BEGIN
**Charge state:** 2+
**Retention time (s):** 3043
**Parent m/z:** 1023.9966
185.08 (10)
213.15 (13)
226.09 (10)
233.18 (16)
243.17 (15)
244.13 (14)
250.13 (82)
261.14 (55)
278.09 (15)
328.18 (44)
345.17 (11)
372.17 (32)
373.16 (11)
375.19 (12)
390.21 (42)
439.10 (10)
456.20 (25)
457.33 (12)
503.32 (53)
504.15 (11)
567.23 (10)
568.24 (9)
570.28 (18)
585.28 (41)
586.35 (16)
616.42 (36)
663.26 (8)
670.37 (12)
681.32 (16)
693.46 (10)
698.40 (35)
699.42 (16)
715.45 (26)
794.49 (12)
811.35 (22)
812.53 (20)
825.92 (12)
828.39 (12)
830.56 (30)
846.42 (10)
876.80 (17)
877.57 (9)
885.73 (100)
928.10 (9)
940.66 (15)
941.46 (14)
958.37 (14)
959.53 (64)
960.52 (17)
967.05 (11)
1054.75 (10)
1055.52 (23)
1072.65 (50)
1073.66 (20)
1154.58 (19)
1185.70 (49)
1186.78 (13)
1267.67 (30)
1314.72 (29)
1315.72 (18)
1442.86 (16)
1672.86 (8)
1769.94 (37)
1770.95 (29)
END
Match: NYPDDQELLEDVIIENK, high, 99%
Formula: C89H139N21O34
Monoisotopic mass: 2045.9793 Da
Bonds covered: 14 of 16
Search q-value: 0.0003
Protein's organism: Ruminiclostridium cellulolyticum
Residues the ladder does not order: N16-K17
Annotation:
243.17	y2-18
250.13	a2
261.14	y2
278.09	b2
372.17	y3-18
375.19	b3
390.21	y3
503.32	y4
504.15	y4 13C
616.42	y5
698.40	y6-17
699.42	y6-17 13C
715.45	y6
830.56	y7
885.73	y15^2+
958.37	b8-17
959.53	y8
960.52	y8 13C
967.05	y16^2+
1055.52	y9-17
1072.65	y9
1073.66	y9 13C
1185.70	y10
1186.78	y10 13C
1314.72	y11
1315.72	y11 13C
1442.86	y12
1672.86	y14
1769.94	y15
1770.95	y15 13C

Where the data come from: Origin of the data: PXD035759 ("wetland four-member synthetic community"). Recorded for this sample: organism: Ruminiclostridium cellulolyticum + Desulfovibrio vulgaris + Methanospirillum hungatei + Methanosaeta concilii; strain: H10 + Hildenborough + JF-1 + GP6; material: cells (quad-culture cell pellet); medium: modified VM medium with 10 g/L cellulose. Protease: trypsin. The spectra come from LTQ Orbitrap Elite, and fragmentation was by HCD. Fragment masses are of low resolution, good to about 0.5 m/z.